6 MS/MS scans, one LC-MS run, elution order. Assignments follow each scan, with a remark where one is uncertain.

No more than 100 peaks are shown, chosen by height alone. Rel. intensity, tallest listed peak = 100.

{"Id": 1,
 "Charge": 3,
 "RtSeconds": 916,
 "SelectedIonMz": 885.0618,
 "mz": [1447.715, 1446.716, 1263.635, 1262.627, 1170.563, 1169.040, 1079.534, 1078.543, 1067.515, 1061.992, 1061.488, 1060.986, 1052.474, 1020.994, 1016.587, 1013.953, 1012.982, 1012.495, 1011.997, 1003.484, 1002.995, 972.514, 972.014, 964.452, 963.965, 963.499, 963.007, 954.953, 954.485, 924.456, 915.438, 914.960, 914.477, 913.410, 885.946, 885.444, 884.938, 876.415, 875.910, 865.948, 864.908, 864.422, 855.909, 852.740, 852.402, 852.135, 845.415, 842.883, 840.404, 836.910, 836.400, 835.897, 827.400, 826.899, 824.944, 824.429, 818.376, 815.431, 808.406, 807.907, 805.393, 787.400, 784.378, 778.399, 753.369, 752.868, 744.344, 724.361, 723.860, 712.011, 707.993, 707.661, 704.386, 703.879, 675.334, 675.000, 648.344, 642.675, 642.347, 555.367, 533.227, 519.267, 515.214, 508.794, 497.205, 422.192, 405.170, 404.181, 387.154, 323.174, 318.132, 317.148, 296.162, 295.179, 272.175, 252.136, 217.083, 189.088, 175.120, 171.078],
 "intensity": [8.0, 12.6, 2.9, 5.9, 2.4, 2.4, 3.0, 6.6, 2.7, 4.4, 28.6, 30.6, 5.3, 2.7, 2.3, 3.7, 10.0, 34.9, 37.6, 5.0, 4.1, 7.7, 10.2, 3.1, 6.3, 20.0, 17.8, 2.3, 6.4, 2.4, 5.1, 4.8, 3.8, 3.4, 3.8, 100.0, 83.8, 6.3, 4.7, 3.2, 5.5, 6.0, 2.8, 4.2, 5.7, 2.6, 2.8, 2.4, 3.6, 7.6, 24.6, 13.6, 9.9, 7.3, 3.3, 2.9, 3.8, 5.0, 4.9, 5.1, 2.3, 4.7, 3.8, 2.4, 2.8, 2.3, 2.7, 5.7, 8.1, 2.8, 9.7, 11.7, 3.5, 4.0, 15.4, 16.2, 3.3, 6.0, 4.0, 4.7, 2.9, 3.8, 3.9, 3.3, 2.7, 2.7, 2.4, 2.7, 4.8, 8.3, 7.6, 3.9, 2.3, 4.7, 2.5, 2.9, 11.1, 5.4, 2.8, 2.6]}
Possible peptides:
#1 SETSQPPTPGS[+79.9663]PSHS[+79.9663]PLHSGPRPR: 0.55
#2 SETSQPPTPGS[+79.9663]PS[+79.9663]HSPLHSGPRPR: 0.30
Too few site-determining ions to place the modification firmly.
Source protein: Tau-tubulin kinase 1 (Ttbk1, Q6PCN3)
Fragment matches for the first candidate:
| m/z | ion |
|---|---|
| 175.12 | y1 |
| 189.09 | a2 |
| 217.08 | b2 |
| 272.18 | y2 |
| 296.16 | internal PPT |
| 317.15 | internal TSQ |
| 318.13 | b3 |
| 323.17 | internal QPP |
| 387.15 | b4-18 |
| 405.17 | b4 |
| 508.79 | y9^2+ |
| 515.21 | b5-18 |
| 533.23 | b5 |
| 703.88 | y13-98^2+ |
| 704.39 | y13-98^2+ iso1 |
| 752.87 | y13^2+ |
| 753.37 | y13^2+ iso1 |
| 852.40 | precursor-98^3+ |
| 852.74 | precursor-98^3+ iso1 |
| 864.42 | y16-98^2+ |
| 913.41 | y16^2+ |
| 964.45 | b10-18 |
| 1012.00 | y19-98^2+ |
| 1012.50 | y19-98^2+ iso1 |
| 1016.59 | y9 |
| 1052.47 | y19-17^2+ |
| 1060.99 | y19^2+ |
| 1061.49 | y19^2+ iso1 |
| 1061.99 | y19^2+ iso2 |

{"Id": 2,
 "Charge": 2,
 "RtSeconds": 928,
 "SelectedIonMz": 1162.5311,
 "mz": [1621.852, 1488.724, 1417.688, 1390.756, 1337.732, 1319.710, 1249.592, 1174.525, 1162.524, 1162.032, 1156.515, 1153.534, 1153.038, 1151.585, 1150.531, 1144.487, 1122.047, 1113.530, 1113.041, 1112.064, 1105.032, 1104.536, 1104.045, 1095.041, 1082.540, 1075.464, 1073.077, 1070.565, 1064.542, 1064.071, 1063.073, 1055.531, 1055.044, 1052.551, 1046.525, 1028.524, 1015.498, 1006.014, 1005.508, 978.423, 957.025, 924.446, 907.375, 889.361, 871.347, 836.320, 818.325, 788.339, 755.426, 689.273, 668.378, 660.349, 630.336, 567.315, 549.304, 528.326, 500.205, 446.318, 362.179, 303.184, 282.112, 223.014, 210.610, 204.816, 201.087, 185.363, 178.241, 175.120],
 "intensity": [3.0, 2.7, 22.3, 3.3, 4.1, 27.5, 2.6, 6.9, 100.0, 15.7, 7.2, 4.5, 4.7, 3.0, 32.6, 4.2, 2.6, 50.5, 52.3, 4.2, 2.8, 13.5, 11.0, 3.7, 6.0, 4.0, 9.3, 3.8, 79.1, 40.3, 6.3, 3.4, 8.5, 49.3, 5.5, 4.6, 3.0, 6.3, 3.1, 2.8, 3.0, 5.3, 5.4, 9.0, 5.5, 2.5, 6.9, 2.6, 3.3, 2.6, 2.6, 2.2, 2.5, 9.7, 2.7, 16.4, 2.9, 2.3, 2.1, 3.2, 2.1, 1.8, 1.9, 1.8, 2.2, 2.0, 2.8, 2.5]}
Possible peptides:
#1 AETSESSGSAPAVPEASAS[+79.9663]PKQR: 0.95
Theoretical neutral mass: 2323.0329 Da
Backbone bonds with an ion: 8 of 22
Source protein: Methyl-CpG-binding protein 2 (Mecp2, Q9Z2D6)
Fragment matches:
| m/z | ion |
|---|---|
| 175.12 | y1 |
| 201.09 | b2 |
| 500.21 | b5-18 |
| 528.33 | y4 |
| 660.35 | y13-98^2+ |
| 668.38 | y6-98 |
| 755.43 | y7-98 |
| 818.33 | b9-18 |
| 836.32 | b9 |
| 889.36 | b10-18 |
| 907.38 | b10 |
| 924.45 | y8 |
| 1052.55 | y10-98 |
| 1075.46 | b12 |
| 1150.53 | y10 |
| 1156.52 | b13-18 |
| 1162.52 | precursor^2+ |
| 1174.53 | b13 |
| 1249.59 | y11 |
| 1319.71 | y13-98 |
| 1390.76 | y14-98 |
| 1417.69 | y13 |
| 1488.72 | y14 |
| 1621.85 | y17-98 |

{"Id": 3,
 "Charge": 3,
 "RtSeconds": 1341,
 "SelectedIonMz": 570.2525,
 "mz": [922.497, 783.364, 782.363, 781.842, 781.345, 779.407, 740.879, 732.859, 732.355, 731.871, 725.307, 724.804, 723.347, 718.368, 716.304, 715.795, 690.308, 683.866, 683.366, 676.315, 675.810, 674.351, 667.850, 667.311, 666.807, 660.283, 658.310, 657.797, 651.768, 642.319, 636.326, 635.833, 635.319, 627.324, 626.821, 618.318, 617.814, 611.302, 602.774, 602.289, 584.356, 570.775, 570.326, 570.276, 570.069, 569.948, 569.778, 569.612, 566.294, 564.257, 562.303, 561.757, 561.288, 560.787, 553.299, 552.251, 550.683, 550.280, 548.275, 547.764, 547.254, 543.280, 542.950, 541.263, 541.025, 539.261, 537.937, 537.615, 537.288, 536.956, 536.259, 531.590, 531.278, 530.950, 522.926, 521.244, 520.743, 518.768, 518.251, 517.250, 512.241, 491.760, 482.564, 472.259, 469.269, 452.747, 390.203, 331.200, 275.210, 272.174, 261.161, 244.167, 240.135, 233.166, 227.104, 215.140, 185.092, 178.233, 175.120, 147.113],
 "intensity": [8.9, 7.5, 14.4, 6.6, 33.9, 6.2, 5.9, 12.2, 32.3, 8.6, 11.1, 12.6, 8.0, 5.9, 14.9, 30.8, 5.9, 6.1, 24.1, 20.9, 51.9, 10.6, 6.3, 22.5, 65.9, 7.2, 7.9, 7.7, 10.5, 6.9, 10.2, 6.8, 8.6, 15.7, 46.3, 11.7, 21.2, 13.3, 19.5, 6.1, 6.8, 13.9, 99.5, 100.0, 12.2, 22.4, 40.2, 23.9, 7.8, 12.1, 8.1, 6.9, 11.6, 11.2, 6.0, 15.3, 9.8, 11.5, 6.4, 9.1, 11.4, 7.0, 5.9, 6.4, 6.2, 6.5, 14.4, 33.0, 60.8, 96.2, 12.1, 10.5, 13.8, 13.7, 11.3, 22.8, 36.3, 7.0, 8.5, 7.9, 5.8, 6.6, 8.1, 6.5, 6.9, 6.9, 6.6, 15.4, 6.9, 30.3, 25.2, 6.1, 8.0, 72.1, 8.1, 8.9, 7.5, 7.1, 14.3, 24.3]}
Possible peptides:
#1 FLEQSRS[+79.9663]PSVS[+79.9663]PSK: 0.55
#2 FLEQS[+79.9663]RSPSVS[+79.9663]PSK: 0.15
#3 FLEQSRSPS[+79.9663]VS[+79.9663]PSK: 0.10
#4 FLEQSRS[+79.9663]PS[+79.9663]VSPSK: 0.10
Too few site-determining ions to place the modification firmly.
Source protein: Syndetin (Vps50, Q8CI71)
Fragment matches for the first candidate:
| m/z | ion |
|---|---|
| 147.11 | y1 |
| 233.17 | a2 |
| 261.16 | b2 |
| 331.20 | y3 |
| 390.20 | b3 |
| 518.25 | b4 |
| 547.25 | y10-98^2+ |
| 564.26 | precursor-18^3+ |
| 651.77 | y11-17^2+ |
| 660.28 | y11^2+ |
| 675.81 | y12-98^2+ |
| 676.32 | y12-98^2+ iso1 |
| 683.37 | y7-98 |
| 715.80 | y12-18^2+ |
| 724.80 | y12^2+ |
| 725.31 | y12^2+ iso1 |
| 732.36 | y13-98^2+ |
| 732.86 | y13-98^2+ iso1 |
| 781.35 | y7 |

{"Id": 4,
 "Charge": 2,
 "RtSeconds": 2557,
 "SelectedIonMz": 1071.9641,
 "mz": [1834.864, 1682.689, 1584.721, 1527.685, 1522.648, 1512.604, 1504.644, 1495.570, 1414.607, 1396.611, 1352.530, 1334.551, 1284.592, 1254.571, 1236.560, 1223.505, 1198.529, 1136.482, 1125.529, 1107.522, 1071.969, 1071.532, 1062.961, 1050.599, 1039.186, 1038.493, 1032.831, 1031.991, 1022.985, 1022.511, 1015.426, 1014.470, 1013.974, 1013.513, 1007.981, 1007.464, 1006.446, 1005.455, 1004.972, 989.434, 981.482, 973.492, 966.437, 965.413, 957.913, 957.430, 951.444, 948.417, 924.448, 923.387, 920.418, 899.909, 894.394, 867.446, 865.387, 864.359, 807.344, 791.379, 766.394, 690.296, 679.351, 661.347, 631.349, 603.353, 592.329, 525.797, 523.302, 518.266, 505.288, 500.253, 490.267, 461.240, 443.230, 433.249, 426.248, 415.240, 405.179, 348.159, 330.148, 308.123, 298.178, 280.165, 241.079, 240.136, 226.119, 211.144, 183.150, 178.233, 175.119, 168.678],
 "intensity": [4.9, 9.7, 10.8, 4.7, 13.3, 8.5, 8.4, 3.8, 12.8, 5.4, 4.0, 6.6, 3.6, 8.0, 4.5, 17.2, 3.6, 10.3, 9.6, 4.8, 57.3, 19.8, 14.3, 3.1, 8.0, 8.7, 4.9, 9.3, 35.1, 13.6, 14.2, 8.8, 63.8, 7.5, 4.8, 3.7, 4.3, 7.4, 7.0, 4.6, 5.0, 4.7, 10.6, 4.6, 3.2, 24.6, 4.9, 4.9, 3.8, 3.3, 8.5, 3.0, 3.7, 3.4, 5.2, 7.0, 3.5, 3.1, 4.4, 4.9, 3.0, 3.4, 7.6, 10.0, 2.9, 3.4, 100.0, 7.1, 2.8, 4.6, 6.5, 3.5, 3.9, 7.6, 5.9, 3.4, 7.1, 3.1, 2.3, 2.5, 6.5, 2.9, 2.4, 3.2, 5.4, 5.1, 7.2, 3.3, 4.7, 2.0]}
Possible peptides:
#1 LPSYGLC[+57.0215]ESGNTSSS[+79.9663]PPGPR: 0.98
Theoretical neutral mass: 2141.9089 Da
Backbone bonds with an ion: 15 of 19
Source protein: Calcium-binding and coiled-coil domain-containing protein 1 (Calcoco1, Q8CGU1)
Fragment matches:
| m/z | ion |
|---|---|
| 175.12 | y1 |
| 183.15 | a2 |
| 211.14 | b2 |
| 280.17 | b3-18 |
| 298.18 | b3 |
| 330.15 | internal PSY-18 |
| 348.16 | internal PSY |
| 405.18 | internal PSYG |
| 426.25 | y4 |
| 433.25 | a4 |
| 443.23 | b4-18 |
| 461.24 | b4 |
| 490.27 | a5 |
| 500.25 | b5-18 |
| 518.27 | b5 |
| 523.30 | y5 |
| 592.33 | y6-98 |
| 603.35 | a6 |
| 631.35 | b6 |
| 679.35 | y7-98 |
| 690.30 | y6 |
| 766.39 | y8-98 |
| 791.38 | b7 |
| 864.36 | y8 |
| 867.45 | y9-98 |
| 920.42 | b8 |
| 923.39 | y17^2+ |
| 965.41 | y9 |
| 966.44 | y19-98^2+ |
| 981.48 | y10-98 |
| 989.43 | b9-18 |
| 1007.46 | b9 |
| 1015.43 | y19^2+ |
| 1022.99 | precursor-98^2+ |
| 1038.49 | y11-98 |
| 1062.96 | precursor-18^2+ |
| 1071.97 | precursor^2+ |
| 1125.53 | y12-98 |
| 1136.48 | y11 |
| 1223.51 | y12 |
| 1254.57 | y13-98 |
| 1334.55 | y13-18 |
| 1352.53 | y13 |
| 1414.61 | y14-98 |
| 1495.57 | y14-17 |
| 1512.60 | y14 |
| 1522.65 | b15-98 |
| 1527.69 | y15-98 |
| 1584.72 | y16-98 |
| 1682.69 | y16 |

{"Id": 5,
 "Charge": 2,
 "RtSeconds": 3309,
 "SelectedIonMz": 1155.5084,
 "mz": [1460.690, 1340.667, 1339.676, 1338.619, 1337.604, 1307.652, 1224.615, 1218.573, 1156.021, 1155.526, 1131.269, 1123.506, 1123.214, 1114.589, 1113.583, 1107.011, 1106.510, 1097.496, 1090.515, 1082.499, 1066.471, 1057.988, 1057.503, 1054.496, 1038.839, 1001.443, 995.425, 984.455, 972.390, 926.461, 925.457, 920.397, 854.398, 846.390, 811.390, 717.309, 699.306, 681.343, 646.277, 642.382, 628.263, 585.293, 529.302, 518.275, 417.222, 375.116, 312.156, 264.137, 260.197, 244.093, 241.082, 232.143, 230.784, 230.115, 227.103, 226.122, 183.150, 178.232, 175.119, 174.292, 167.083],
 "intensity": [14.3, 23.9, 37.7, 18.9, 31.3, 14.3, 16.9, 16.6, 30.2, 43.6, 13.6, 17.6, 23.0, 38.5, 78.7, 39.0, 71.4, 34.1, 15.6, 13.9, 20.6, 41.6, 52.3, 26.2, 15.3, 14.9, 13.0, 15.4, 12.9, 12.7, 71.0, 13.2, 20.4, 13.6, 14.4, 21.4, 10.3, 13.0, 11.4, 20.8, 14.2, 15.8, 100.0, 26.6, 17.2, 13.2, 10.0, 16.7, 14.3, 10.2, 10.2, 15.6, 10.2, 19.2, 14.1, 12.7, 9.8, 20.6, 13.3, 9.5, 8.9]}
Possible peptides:
#1 SDDGLSAASS[+79.9663]PEPGTSELPGDLK: 0.75
#2 SDDGLSAAS[+79.9663]SPEPGTSELPGDLK: 0.15
Too few site-determining ions to place the modification firmly.
Source protein: B-cell lymphoma/leukemia 11B (Bcl11b, Q99PV8)
Fragment matches for the first candidate:
| m/z | ion |
|---|---|
| 230.12 | internal SAA |
| 260.20 | y2 |
| 375.12 | b4 |
| 529.30 | y5 |
| 585.29 | internal PGTSEL |
| 628.26 | b7-18 |
| 642.38 | y6 |
| 646.28 | b7 |
| 699.31 | b8-18 |
| 717.31 | b8 |
| 1106.51 | precursor-98^2+ |
| 1107.01 | precursor-98^2+ iso1 |
| 1113.58 | y11 |
| 1114.59 | y11 iso1 |
| 1224.62 | y12-18 |
| 1339.68 | y13 |

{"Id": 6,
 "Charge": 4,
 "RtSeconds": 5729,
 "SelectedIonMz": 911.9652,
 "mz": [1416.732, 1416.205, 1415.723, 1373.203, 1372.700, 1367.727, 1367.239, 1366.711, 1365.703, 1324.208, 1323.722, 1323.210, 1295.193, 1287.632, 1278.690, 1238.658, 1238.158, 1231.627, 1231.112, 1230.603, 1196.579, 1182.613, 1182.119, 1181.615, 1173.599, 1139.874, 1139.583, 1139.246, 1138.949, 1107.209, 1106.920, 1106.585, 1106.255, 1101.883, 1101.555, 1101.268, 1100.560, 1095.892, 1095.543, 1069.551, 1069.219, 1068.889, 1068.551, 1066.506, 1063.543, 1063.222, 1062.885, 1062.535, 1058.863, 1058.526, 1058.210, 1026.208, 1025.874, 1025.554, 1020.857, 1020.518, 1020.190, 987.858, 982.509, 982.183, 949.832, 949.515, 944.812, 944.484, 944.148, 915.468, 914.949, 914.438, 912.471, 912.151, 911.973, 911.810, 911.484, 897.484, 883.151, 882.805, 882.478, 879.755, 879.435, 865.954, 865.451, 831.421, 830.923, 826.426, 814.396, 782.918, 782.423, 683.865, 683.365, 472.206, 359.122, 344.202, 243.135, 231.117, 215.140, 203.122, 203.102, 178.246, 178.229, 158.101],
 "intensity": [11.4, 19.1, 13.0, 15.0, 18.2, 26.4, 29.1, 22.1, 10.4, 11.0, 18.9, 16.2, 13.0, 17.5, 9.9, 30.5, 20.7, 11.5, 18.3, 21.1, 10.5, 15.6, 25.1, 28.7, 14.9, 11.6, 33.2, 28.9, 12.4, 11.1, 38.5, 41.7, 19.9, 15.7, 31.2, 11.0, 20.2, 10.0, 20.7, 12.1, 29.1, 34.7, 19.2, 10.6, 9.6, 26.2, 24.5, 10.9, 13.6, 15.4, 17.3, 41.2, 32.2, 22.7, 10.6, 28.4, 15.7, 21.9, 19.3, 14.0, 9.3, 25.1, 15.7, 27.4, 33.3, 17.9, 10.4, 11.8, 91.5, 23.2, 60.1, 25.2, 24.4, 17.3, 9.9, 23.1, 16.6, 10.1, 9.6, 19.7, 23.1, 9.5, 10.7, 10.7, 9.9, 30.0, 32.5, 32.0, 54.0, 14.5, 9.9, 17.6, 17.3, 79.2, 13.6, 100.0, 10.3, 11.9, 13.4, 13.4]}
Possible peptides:
#1 MVIENDLSGLIDFTRLPS[+79.9663]PTPENKDLFFVTR: 0.85
Theoretical neutral mass: 3643.7997 Da
Backbone bonds with an ion: 10 of 30
Source protein: Disabled homolog 2-interacting protein (Dab2ip, Q3UHC7)
Fragment matches:
| m/z | ion |
|---|---|
| 203.12 | a2 |
| 231.12 | b2 |
| 344.20 | b3 |
| 359.12 | internal END |
| 472.21 | internal IEND |
| 683.37 | y11^2+ |
| 683.87 | y11^2+ iso1 |
| 782.42 | y13^2+ |
| 782.92 | y13^2+ iso1 |
| 865.45 | y15-98^2+ |
| 865.95 | y15-98^2+ iso1 |
| 897.48 | y7 |
| 914.44 | y15^2+ |
| 944.15 | y24^3+ |
| 944.48 | y24^3+ iso1 |
| 944.81 | y24^3+ iso2 |
| 1020.19 | y26^3+ |
| 1020.52 | y26^3+ iso1 |
| 1020.86 | y26^3+ iso2 |
| 1058.21 | y27^3+ |
| 1181.62 | y20-98^2+ |
| 1182.12 | y20-98^2+ iso1 |
| 1182.61 | y20-98^2+ iso2 |
| 1230.60 | y20^2+ |
| 1231.11 | y20^2+ iso1 |
| 1238.16 | y21-98^2+ |
| 1238.66 | y21-98^2+ iso1 |
| 1323.21 | y23-98^2+ |
| 1323.72 | y23-98^2+ iso1 |
| 1365.70 | y11 |
| 1366.71 | y24-98^2+ |
| 1415.72 | y24^2+ |

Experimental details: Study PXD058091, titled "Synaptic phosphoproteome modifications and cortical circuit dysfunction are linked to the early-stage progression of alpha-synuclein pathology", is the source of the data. The sample material stems from Mus musculus. Recorded for this sample: strain: C57; material: sensorimotor cortex homogenate; treatment: alpha-synuclein preformed fibrils; time: 3 months post-injection; extract: phosphopeptide enrichment (PolyMAC). The proteins had been digested by trypsin. Instrument: Orbitrap Fusion Lumos, HCD.